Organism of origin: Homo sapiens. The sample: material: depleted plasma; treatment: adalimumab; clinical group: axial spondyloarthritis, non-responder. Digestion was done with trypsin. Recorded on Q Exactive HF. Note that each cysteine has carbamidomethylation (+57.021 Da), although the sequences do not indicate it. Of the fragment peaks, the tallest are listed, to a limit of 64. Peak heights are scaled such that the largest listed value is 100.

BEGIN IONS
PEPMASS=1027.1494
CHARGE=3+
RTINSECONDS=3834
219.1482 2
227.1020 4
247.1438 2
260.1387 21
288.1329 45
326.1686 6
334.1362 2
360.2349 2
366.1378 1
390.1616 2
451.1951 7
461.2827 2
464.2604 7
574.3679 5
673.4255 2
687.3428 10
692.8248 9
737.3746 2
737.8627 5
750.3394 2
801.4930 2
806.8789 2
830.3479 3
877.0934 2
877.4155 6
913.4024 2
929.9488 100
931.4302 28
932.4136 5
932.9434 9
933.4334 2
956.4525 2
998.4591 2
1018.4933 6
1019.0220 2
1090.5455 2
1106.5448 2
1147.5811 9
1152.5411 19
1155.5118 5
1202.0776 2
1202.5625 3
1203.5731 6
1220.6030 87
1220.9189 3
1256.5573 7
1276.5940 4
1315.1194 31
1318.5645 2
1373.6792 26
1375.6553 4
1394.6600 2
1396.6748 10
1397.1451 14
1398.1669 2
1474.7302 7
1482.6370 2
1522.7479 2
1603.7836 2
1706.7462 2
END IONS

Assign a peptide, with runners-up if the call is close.
* TWYPEVPKCEWETPEGCEQVLTGKR	99%

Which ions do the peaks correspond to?
- 260.1387: a2
- 288.1329: b2
- 326.1686: internal-PEV
- 360.2349: y3
- 451.1951: b3
- 461.2827: y4
- 574.3679: y5
- 673.4255: y6
- 687.3428: y12++
- 737.8627: y13++
- 801.4930: y7
- 830.3479: internal-PKCEWE
- 1147.5811: y10
- 1152.5411: y19++
- 1202.0776: y20++
- 1315.1194: y22++
- 1373.6792: y12
- 1474.7302: y13
- 1603.7836: y14
- 1706.7462: b13